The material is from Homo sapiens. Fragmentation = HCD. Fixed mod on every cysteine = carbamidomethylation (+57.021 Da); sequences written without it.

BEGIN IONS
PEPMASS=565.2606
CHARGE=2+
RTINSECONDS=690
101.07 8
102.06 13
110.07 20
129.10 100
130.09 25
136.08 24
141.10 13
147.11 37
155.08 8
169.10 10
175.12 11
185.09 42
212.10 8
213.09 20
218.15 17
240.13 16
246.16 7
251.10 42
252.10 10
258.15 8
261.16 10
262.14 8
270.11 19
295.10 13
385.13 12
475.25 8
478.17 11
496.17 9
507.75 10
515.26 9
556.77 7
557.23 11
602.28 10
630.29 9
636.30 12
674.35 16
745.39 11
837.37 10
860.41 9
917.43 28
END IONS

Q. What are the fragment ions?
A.
101.07	Q immonium
102.06	E immonium
129.10	y1-H2O
130.09	y1-NH3
147.11	y1
185.09	a2
213.09	b2
218.15	y2
270.11	b3
385.13	b4
475.25	y4
507.75	y10++
674.35	y6
745.39	y7
860.41	y8
917.43	y9

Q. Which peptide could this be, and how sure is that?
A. DPGDAAQQEAK
Certainty: 99%
Alternative assignments: n/a

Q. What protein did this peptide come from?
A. Programmed cell death protein 5 (PDCD5, O14737), residues 23 to 33.